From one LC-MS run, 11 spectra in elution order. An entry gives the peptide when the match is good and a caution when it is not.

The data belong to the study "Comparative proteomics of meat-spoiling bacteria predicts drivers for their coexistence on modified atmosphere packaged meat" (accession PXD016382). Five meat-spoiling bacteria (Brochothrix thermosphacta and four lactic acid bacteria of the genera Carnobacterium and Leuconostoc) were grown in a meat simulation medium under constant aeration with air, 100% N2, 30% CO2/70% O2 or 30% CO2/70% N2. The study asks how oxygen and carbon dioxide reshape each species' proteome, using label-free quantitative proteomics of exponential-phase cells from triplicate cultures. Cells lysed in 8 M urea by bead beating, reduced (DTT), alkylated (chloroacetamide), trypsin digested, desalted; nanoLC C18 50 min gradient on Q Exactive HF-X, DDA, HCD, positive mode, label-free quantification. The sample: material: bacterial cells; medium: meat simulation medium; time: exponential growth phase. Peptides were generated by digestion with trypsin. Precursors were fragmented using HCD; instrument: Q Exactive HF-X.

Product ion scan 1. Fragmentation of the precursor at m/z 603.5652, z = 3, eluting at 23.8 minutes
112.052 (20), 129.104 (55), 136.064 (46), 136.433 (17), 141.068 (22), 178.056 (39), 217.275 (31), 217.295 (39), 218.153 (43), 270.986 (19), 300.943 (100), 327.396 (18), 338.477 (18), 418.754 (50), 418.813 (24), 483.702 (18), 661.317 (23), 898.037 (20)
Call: unidentified
Neutral mass: 1807.674 Da

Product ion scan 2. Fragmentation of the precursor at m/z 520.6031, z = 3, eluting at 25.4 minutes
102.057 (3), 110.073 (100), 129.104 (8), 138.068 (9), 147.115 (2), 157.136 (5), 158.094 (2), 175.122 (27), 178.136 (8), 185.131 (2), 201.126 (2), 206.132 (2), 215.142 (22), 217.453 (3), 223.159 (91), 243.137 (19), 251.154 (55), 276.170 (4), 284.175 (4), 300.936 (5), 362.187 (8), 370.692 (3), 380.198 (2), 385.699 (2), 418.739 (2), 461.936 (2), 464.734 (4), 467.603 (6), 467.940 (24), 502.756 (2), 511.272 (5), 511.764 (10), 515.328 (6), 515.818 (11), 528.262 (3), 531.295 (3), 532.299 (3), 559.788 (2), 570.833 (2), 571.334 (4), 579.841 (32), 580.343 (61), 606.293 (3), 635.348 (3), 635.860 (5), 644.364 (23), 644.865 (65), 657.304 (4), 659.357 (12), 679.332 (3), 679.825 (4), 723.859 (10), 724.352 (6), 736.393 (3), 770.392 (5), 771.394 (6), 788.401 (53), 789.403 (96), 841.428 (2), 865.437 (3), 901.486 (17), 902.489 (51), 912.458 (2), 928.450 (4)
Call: IAQEHAQFDVHHK
Chance of being right: 45%
Neutral mass: 1558.787 Da
Identified fragments: y1+ at 147.115, y2+ at 284.175, y9++ at 559.788, y12++ at 723.859, b2+ at 185.131, y1-H2O+ at 129.104, y11-H2O++ at 679.332, y11-NH3++ at 679.825, a2+ at 157.136, Imm-E at 102.057, Imm-H at 110.073
Probable second peptide in the scan: HIEQNLER (2+), giving y1+ at 175.122, b2+ at 251.154, b3+ at 380.198, y4+ at 531.295, y5+ at 659.357, y6+ at 788.401, y7+ at 901.486

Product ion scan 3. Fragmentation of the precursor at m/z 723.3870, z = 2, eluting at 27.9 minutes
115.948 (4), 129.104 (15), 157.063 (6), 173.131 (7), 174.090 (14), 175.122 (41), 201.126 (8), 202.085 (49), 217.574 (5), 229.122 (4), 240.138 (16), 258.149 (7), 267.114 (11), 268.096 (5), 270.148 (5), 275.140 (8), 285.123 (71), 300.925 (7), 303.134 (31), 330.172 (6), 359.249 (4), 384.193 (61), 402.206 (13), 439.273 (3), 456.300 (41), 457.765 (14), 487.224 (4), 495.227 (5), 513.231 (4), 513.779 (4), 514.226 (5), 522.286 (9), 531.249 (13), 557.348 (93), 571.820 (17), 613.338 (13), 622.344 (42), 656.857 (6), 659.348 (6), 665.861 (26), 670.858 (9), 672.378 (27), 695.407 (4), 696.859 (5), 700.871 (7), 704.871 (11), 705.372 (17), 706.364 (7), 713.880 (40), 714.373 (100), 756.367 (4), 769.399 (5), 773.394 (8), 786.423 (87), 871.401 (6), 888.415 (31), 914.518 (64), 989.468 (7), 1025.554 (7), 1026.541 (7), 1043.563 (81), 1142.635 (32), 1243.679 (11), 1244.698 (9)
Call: not identified
Neutral mass: 1444.759 Da

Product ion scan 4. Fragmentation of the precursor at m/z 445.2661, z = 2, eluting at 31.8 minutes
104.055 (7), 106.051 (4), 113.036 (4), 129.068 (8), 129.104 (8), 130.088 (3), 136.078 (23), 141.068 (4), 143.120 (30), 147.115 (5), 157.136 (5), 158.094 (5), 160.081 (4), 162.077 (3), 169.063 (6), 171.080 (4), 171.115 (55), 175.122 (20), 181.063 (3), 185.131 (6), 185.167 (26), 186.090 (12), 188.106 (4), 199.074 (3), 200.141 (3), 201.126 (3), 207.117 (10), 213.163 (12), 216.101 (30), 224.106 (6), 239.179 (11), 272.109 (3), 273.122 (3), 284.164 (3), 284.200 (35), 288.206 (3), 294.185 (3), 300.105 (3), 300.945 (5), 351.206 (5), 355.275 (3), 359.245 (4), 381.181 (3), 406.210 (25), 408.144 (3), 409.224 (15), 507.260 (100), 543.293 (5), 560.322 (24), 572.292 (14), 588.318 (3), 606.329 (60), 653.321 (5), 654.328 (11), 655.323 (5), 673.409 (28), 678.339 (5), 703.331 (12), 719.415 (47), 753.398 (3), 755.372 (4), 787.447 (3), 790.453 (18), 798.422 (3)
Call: VALVTGSSR
Chance of being right: 95%
Modified residues: none | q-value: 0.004 | Neutral mass: 888.518 Da
Identified fragments: y1+ at 175.122, y4+ at 406.210, y5+ at 507.260, y6+ at 606.329, y7+ at 719.415, y8+ at 790.453, b2+ at 171.115, b3+ at 284.200, y1-NH3+ at 158.094, y6-H2O+ at 588.318, y7-H2O++ at 351.206, a2+ at 143.120, int. AL-CO at 157.136, int. AL at 185.131, int. LV-CO at 185.167, int. VT at 201.126, int. LV at 213.163

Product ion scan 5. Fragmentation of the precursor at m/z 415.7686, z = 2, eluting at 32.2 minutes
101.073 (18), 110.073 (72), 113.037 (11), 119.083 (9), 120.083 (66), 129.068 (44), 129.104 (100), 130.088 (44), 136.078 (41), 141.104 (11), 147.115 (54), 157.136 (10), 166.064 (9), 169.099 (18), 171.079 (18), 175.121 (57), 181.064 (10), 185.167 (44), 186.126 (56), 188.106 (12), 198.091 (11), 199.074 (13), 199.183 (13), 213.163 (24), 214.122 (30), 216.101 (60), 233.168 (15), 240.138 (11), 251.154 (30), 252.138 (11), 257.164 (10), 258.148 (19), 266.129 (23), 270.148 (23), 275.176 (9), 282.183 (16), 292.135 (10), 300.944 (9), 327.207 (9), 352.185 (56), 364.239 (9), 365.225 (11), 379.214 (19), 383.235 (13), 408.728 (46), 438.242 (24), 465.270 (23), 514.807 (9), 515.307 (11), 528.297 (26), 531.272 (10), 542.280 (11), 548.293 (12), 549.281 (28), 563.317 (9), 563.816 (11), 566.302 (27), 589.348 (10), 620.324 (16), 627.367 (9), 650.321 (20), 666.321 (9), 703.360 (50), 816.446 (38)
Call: not identified
Neutral mass: 829.523 Da

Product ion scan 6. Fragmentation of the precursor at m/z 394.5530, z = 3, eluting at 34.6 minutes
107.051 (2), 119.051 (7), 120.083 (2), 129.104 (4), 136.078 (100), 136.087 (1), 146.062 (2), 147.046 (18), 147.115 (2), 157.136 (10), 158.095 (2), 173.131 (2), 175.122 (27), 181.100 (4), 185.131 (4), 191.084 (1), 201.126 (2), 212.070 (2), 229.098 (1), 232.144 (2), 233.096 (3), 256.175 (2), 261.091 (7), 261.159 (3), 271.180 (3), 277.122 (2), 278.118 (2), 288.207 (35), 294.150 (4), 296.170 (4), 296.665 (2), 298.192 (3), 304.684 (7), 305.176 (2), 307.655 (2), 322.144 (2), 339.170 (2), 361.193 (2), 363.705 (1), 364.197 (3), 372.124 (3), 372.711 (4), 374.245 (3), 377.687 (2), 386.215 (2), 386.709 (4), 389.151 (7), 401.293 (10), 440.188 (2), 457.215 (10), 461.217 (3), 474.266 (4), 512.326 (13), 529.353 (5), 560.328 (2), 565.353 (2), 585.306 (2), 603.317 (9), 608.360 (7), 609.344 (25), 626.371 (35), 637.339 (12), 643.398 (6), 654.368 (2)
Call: unidentified
Neutral mass: 1180.637 Da

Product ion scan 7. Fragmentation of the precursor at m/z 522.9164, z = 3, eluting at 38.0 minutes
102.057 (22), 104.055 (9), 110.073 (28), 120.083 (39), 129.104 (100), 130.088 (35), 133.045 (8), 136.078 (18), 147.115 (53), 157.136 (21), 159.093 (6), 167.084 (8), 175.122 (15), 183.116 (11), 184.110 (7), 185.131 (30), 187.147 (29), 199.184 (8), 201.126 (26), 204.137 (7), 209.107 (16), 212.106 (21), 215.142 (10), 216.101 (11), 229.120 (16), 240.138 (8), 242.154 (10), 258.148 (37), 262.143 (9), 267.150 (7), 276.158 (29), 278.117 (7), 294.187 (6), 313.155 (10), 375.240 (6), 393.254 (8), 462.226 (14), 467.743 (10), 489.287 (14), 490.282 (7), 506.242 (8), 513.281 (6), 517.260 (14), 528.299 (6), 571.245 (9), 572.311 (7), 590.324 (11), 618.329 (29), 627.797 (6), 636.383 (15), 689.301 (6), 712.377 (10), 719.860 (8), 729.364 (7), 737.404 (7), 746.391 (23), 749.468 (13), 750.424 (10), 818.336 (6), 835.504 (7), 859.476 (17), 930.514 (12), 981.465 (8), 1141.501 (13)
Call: no reliable match
Neutral mass: 1565.727 Da

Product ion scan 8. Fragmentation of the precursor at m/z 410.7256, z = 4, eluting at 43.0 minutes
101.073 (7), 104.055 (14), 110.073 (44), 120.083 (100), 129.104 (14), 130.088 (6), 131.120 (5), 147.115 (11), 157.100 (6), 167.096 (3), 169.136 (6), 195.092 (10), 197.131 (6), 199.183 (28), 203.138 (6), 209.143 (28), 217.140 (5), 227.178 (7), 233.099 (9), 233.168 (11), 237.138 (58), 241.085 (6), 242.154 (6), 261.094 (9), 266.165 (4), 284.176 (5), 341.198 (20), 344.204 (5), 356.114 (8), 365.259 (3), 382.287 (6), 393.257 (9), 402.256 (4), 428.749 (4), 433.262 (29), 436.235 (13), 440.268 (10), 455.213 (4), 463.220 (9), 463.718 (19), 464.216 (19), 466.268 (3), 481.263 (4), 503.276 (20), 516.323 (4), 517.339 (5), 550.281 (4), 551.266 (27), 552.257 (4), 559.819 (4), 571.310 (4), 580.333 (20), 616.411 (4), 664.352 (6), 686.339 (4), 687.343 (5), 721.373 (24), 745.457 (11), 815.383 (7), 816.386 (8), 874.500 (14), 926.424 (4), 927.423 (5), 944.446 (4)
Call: unknown
Neutral mass: 1638.873 Da

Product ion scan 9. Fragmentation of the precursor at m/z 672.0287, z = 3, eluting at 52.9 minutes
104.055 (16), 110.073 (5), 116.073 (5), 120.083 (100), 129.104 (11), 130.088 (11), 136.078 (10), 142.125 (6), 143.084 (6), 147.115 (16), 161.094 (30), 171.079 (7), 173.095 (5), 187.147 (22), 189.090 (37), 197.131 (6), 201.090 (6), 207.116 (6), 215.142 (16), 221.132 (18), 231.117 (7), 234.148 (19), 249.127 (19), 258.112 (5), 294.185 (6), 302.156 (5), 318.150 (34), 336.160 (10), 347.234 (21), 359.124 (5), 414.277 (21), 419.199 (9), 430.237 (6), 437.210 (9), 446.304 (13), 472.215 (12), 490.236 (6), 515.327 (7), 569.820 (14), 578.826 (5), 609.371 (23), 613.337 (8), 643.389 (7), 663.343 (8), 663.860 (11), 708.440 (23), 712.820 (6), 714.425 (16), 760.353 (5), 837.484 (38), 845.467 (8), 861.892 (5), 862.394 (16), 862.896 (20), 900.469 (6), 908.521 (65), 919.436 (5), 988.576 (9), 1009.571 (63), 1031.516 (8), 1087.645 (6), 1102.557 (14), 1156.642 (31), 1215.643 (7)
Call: ITLNDELIASTEYKEFK
Chance of being right: 90%
Modified residues: none | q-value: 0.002 | Neutral mass: 2013.064 Da
Identified fragments: y1+ at 147.115, y2+ at 294.185, y8+ at 1031.516, y9+ at 1102.557, y10+ at 1215.643, y15++ at 900.469, b2+ at 215.142, y1-H2O+ at 129.104, y1-NH3+ at 130.088, b2-H2O+ at 197.131, a2+ at 187.147, int. NDE at 359.124, Imm-F at 120.083, Imm-Y at 136.078

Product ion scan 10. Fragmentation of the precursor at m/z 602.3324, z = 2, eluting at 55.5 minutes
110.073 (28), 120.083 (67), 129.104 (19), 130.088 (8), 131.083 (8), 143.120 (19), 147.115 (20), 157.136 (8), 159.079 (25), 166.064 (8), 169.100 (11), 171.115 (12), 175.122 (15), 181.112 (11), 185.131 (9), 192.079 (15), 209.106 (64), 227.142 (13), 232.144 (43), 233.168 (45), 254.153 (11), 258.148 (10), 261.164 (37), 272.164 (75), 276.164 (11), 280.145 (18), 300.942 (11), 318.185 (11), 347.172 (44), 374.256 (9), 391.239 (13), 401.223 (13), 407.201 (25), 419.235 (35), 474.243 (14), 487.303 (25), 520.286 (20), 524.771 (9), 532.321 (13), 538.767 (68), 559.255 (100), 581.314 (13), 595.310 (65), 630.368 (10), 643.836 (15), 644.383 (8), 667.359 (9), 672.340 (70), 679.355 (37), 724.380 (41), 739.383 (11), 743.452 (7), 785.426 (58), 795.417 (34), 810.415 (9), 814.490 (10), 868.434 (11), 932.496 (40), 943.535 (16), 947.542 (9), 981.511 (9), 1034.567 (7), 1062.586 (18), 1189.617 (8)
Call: not identified
Neutral mass: 1202.650 Da

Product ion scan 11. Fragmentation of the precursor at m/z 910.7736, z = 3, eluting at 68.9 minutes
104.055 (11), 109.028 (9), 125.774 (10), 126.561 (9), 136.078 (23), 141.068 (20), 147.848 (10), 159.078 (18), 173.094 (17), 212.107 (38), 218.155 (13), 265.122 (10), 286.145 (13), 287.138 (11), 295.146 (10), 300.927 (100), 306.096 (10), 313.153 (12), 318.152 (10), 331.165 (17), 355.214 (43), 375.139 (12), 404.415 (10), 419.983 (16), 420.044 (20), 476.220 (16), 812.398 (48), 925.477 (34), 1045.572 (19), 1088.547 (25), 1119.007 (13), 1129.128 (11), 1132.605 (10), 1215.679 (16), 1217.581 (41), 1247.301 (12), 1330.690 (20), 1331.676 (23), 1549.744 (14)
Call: unassigned
Neutral mass: 2729.299 Da